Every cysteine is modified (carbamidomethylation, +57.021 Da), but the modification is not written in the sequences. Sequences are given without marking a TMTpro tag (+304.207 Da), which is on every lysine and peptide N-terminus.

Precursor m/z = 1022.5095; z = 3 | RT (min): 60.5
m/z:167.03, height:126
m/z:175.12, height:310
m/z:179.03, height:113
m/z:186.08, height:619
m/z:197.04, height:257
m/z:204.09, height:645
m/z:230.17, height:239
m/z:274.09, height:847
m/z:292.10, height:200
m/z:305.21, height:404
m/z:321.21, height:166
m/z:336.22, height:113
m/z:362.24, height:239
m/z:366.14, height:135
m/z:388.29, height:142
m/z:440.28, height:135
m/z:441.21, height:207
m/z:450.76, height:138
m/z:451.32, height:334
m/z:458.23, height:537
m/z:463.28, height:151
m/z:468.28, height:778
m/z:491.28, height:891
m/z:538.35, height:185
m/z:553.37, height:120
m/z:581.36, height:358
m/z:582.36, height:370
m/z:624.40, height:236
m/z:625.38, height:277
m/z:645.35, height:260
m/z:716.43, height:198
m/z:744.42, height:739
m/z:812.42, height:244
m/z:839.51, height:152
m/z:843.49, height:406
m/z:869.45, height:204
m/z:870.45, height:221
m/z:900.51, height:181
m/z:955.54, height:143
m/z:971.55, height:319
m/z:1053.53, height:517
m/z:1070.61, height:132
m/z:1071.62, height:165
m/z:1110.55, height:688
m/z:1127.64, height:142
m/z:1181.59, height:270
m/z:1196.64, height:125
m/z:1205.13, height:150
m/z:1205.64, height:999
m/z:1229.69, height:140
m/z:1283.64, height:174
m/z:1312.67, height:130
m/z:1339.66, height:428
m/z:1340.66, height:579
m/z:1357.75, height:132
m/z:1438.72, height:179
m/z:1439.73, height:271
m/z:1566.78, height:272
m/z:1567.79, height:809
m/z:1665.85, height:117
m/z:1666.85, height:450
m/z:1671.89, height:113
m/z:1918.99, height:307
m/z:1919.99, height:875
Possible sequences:
  GEPGVVGAVGTAGPSGPSGLPGER plus O-linked sugar of composition HexNAc1Hex1NeuAc1 (+656.228 Da), site not determined	0.90
Fragment assignments:
175.12: y1+
186.08: oxonium HexNAc-H2O
204.09: oxonium HexNAc
274.09: oxonium NeuAc-H2O
292.10: oxonium NeuAc
305.21: whole tag
362.24: b1+
366.14: oxonium HexHexNAc
441.21: y4-NH3+
458.23: y4+
463.28: a2+
491.28: b2+
645.35: b4+
716.43: a5+
744.42: b5+
812.42: y8+
843.49: b6+
869.45: y9+
870.45: y9+ isotope
900.51: b7+
971.55: b8+
1053.53: y11+
1070.61: b9+
1071.62: b9+ isotope
1110.55: y12+
1127.64: b10+
1181.59: y13+
1205.13: Y0++
1339.66: y15+
1340.66: y15+ isotope
1438.72: y16+
1439.73: y16+ isotope
1566.78: y18+
1665.85: y19+
1918.99: y22+

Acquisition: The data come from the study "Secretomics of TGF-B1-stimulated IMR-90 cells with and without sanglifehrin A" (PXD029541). Source species: Homo sapiens. Recorded for this sample: strain: IMR-90; material: lung fibroblast culture supernatant (secretome); method: TMT multiplexed, Orbitrap Fusion Lumos; extract: tryptic peptides. The protein sample was treated with trypsin for digestion.